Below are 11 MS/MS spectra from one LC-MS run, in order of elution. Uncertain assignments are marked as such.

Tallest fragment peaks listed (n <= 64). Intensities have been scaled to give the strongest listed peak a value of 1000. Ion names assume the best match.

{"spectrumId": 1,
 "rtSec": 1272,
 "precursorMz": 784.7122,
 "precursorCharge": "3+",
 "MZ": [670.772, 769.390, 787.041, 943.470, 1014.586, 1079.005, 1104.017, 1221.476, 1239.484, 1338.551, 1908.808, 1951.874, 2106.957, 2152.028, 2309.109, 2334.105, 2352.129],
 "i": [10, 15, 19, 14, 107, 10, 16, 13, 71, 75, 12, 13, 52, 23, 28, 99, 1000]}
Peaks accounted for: 1014.586 = y10, 2152.028 = y21, 1239.484 = b12, 1338.551 = b13, 1908.808 = b19, 2106.957 = b21, 1221.476 = b12-H2O, 2352.129 = prec
Proposed peptide: VTTVASHTSDSDVPSGVTEVVVK with a calcium ion in place of two protons (+37.947 Da) (unlocalised)
Posterior probability: 40%
Not ruled out: something else (confidence 60%)

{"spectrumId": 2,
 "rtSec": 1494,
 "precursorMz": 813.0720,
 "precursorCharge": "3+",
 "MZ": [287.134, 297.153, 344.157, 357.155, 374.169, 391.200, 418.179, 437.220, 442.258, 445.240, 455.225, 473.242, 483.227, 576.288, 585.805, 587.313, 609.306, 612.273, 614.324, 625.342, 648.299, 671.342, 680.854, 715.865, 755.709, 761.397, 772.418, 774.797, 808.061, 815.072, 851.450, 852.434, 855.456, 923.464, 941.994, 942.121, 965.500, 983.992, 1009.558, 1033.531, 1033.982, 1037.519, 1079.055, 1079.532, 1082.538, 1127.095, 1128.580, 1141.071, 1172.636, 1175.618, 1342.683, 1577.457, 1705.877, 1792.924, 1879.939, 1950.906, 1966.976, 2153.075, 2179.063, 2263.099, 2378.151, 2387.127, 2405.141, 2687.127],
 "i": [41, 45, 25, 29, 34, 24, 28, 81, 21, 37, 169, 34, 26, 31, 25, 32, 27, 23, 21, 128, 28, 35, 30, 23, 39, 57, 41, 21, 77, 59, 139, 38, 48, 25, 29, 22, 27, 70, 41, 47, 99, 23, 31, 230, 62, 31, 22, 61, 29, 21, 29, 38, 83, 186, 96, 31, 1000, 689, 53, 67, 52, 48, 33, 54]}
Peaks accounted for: 625.342 = y6, 1009.558 = y9, 1172.636 = y10, 852.434 = y14(2+), 287.134 = b3, 374.169 = b4, 473.242 = b5, 2263.099 = b21, 671.342 = y11-NH3(2+), 455.225 = b5-H2O, 445.240 = a5
Proposed peptide: ASQSVSSSYLS(-18.01)WYQQKPGQAPR
Posterior probability: 25%
Not ruled out: something else (confidence 75%)

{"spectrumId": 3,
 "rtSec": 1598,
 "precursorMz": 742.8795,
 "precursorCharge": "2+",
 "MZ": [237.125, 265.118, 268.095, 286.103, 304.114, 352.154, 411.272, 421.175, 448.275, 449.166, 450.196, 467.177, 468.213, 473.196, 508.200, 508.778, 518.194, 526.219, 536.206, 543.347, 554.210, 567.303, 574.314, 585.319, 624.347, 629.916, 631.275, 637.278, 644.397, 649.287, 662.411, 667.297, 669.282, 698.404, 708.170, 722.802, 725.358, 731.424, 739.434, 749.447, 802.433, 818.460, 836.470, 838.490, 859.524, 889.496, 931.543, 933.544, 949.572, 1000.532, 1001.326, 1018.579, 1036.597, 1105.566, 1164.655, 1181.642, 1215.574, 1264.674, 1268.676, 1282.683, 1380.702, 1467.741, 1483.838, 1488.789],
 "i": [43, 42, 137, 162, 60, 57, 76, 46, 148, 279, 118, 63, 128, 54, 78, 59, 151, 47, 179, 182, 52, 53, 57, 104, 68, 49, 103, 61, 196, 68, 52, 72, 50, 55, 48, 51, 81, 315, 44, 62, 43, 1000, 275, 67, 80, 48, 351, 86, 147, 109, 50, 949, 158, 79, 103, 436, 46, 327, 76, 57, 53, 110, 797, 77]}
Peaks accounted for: no ion series assigned
Proposed peptide: unknown

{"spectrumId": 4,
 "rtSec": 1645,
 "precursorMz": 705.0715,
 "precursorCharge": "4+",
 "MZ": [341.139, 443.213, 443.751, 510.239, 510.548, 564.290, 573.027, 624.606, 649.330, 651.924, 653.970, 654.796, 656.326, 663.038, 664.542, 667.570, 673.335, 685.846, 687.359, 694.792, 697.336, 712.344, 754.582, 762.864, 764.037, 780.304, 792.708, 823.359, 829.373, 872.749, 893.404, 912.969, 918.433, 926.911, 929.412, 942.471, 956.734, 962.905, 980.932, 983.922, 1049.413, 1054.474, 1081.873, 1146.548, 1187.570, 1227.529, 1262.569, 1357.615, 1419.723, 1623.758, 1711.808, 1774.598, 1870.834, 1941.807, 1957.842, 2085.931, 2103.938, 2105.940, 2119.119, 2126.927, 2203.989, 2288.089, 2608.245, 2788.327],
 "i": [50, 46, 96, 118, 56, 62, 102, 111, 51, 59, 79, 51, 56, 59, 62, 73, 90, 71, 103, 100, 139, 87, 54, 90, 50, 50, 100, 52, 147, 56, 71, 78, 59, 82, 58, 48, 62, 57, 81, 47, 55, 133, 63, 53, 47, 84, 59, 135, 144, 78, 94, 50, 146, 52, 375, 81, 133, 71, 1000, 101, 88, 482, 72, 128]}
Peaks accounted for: no ion series assigned
Proposed peptide: unidentified

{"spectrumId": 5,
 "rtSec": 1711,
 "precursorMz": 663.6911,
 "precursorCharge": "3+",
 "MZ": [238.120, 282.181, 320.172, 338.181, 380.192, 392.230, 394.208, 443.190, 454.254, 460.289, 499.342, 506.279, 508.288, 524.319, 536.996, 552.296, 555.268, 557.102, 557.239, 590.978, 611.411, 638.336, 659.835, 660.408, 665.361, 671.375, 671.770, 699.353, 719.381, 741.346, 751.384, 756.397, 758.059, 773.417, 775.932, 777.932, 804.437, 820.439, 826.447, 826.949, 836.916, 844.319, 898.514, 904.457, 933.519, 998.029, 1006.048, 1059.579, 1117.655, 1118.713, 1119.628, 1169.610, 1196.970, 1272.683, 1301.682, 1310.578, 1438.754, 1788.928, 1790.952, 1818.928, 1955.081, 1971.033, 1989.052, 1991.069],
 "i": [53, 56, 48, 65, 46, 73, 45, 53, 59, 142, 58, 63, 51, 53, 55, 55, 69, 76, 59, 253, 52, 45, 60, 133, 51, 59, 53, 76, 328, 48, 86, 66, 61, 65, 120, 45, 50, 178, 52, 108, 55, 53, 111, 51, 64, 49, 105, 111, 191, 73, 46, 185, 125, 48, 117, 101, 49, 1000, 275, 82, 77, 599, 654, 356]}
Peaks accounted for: 460.289 = y4, 660.408 = y6, 820.439 = y7, 933.519 = y8, 719.381 = y12(2+), 775.932 = y13(2+), 826.447 = y14(2+), 1788.928 = y15, 338.181 = b3, 756.397 = b7, 1169.610 = b10, 1272.683 = y11-H2O, 320.172 = b3-H2O, 1989.052 = prec
Proposed peptide: SLHTLFGDK(+57.02)LC(+57.02)TVATLR
Posterior probability: 50%
Not ruled out: SLHTLFGD(+57.02)KLC(+57.02)TVATLR (confidence 25%); something else (confidence 25%)
Localization is not certain.

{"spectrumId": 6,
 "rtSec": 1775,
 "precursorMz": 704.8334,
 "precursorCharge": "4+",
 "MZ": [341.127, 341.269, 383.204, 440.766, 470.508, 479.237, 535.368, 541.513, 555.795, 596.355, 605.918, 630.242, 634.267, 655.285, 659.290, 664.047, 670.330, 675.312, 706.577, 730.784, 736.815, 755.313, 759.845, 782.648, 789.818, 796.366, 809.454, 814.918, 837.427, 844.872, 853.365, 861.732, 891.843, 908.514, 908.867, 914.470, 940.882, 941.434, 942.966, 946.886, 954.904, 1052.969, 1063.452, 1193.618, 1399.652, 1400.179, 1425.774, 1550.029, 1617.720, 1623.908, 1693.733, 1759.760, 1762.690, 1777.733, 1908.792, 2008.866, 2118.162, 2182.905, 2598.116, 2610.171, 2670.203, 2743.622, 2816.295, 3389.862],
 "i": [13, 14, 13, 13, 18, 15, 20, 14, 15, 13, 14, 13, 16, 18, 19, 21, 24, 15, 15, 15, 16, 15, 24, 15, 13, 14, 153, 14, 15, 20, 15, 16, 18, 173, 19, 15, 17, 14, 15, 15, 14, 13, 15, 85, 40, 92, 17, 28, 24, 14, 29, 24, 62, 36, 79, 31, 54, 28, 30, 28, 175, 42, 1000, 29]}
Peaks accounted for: 535.368 = y4, 1617.720 = y13, 1777.733 = y14, 1908.792 = y15, 954.904 = y15(2+), 809.454 = b7, 908.514 = b8, 2670.203 = b22, 1759.760 = y14-H2O, 341.269 = a3, 2816.295 = prec, 383.204 = int RPE
Proposed peptide: LVRPEVDVMC(+57.02)TAFHDNEETFLKK plus a potassium ion in place of a proton (+37.956 Da), site not determined
Posterior probability: 40%
Not ruled out: something else (confidence 60%)

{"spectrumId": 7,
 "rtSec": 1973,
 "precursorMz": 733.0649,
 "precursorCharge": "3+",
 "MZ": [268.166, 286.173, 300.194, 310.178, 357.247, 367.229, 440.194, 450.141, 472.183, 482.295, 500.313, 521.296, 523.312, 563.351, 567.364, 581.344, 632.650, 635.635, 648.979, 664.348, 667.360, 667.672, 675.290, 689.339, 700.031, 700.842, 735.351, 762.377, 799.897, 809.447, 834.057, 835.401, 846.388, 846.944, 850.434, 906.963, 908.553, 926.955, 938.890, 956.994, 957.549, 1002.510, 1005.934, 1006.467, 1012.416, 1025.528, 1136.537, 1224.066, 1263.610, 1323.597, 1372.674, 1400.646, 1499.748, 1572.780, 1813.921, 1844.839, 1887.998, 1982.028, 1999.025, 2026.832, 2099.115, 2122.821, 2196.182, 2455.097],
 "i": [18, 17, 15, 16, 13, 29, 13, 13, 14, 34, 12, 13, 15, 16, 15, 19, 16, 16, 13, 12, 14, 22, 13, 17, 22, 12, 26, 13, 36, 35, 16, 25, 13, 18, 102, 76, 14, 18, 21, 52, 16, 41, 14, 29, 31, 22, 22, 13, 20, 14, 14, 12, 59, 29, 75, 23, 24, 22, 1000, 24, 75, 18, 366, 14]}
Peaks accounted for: 310.178 = y2, 1263.610 = y10, 1400.646 = y11, 700.842 = y11(2+), 1499.748 = y12, 799.897 = y13(2+), 850.434 = y14(2+), 906.963 = y15(2+), 1999.025 = y17, 286.173 = b3, 1887.998 = b17, 1002.510 = y8-H2O, 1982.028 = y17-NH3, 268.166 = b3-H2O, 367.229 = b4-H2O, 523.312 = b10-NH3(2+), 300.194 = int SVL
Proposed peptide: VVSVLTVVHQDWLN(-17.03)GKEYK
Posterior probability: 25%
Not ruled out: VVSVLTVVHQ(-17.03)DWLNGKEYK (confidence 10%); something else (confidence 65%)
Localization is not certain.

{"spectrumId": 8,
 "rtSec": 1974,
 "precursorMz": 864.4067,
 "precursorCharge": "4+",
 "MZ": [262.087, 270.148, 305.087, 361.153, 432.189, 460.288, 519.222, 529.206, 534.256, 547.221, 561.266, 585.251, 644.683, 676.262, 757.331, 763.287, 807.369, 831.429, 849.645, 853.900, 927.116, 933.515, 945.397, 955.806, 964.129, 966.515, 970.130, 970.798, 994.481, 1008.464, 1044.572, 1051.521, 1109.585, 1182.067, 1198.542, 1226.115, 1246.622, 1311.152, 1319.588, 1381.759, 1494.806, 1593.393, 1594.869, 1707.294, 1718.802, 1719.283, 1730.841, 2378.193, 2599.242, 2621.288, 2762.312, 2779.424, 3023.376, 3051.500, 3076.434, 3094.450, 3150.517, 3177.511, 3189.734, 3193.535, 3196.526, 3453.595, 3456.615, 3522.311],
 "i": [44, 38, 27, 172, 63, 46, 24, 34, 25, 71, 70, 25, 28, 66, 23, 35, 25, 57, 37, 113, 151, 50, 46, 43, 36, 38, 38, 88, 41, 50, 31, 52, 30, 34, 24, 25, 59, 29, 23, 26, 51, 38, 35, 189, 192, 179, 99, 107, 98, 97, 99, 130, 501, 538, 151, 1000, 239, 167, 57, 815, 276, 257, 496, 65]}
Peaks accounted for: 460.288 = y4, 933.515 = y8, 1594.869 = y14, 966.515 = y17(2+), 644.683 = y17(3+), 1109.585 = y19(2+), 2378.193 = y20, 1246.622 = y21(2+), 831.429 = y21(3+), 2621.288 = y22, 1311.152 = y22(2+), 927.116 = y24(3+), 970.130 = y25(3+), 3023.376 = y26, 1008.464 = y26(3+), 3094.450 = y27, 3193.535 = y28, 262.087 = b2, 361.153 = b3, 432.189 = b4, 547.221 = b5, 676.262 = b6, 763.287 = b7, 1044.572 = y9-NH3, 2762.312 = y24-NH3, 3076.434 = y27-H2O, 529.206 = b5-H2O, 519.222 = a5
Proposed peptide: TC(+57.02)VADESAENC(+57.02)DK(+43.01)SLHTLFGDKLC(+57.02)TVATLR
Posterior probability: 35%
Not ruled out: something else (confidence 65%)

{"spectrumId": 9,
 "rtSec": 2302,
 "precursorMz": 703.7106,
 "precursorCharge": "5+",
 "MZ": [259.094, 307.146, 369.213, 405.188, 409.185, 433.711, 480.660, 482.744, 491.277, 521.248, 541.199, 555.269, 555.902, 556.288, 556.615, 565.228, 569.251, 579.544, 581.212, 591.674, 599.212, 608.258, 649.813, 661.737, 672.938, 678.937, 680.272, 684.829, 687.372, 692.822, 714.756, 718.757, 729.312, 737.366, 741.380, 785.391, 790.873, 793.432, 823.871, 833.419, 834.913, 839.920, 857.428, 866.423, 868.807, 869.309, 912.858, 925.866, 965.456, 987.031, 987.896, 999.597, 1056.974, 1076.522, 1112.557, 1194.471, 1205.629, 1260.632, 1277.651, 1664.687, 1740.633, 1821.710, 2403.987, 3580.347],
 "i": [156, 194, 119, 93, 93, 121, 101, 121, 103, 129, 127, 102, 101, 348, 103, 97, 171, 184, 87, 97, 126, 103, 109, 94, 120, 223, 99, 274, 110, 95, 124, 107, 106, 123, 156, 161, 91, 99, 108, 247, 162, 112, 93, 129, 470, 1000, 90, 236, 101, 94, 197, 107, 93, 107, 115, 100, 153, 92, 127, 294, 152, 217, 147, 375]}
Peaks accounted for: 307.146 = y2, 521.248 = y4, 482.744 = y8(2+), 684.829 = y12(2+), 741.380 = y13(2+), 833.419 = y15(2+), 569.251 = b5, 661.737 = b11(2+), 868.807 = b15(2+), 2403.987 = b22, 718.757 = b12-NH3(2+), 369.213 = int PSLA
Proposed peptide: SHC(+57.02)IAEVENDEMPADLPSLAADFVESKDVC(+57.02)K, carrying a potassium ion in place of a proton (+37.956 Da) at an undetermined site
Posterior probability: 40%
Not ruled out: something else (confidence 60%)

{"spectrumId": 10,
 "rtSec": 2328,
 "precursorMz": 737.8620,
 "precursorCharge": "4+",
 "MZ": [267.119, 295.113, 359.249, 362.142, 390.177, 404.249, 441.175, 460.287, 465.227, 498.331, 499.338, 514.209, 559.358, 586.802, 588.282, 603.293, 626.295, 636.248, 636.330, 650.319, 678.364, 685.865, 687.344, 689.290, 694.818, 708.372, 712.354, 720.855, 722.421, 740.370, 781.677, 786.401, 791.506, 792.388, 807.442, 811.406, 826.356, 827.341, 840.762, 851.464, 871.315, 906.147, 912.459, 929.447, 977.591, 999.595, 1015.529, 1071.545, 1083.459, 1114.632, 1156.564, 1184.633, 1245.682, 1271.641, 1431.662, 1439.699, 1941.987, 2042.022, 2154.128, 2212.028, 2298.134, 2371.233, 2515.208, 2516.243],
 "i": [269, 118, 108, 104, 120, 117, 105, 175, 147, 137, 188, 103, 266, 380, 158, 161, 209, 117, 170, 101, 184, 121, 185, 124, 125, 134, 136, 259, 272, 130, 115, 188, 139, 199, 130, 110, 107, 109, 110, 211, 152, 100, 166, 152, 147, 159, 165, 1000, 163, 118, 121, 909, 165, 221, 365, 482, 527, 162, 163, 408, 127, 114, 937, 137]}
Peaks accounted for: 404.249 = y4, 792.388 = y7, 929.447 = y8, 465.227 = y8(2+), 1271.641 = y12, 636.330 = y12(2+), 2042.022 = y18, 2516.243 = y23
Proposed peptide: VDAFC(+57.02)GGSIVN(+0.98)EKWIVTAAHC(+57.02)VETGVK
Posterior probability: 50%
Not ruled out: VDAFC(+57.02)GGSIVNEKWIVTAAHC(+57.02)VETGVK via the M+1 peak (confidence 5%); something else (confidence 45%)
The extra dalton could be deamidation or an isotope peak.

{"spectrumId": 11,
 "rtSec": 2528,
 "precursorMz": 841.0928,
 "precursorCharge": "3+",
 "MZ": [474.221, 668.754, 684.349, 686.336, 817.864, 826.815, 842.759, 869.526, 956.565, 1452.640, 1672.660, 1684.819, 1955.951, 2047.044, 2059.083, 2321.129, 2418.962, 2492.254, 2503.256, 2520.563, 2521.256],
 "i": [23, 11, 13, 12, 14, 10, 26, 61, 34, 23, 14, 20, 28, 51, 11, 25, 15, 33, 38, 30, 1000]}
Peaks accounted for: 869.526 = y9, 956.565 = y10, 2321.129 = y24, 474.221 = b5, 684.349 = b7, 1452.640 = b15, 2521.256 = prec
Proposed peptide: VTASDPLDTLGSEGALSPGGVASLLR with a potassium ion in place of a proton (+37.956 Da); the site is not settled
Posterior probability: 40%
Not ruled out: something else (confidence 60%)

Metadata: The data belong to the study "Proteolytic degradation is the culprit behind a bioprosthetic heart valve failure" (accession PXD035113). Sample organism: Homo sapiens. Leaflet tissue homogenised in T-PER with protease inhibitors, acetone precipitation, urea, DTT/iodoacetamide, trypsin digestion, C18 ZipTip desalting; nanoUHPLC C18 (Bruker Fifteen column), timsTOF Pro DDA-PASEF, positive mode. Protease: trypsin.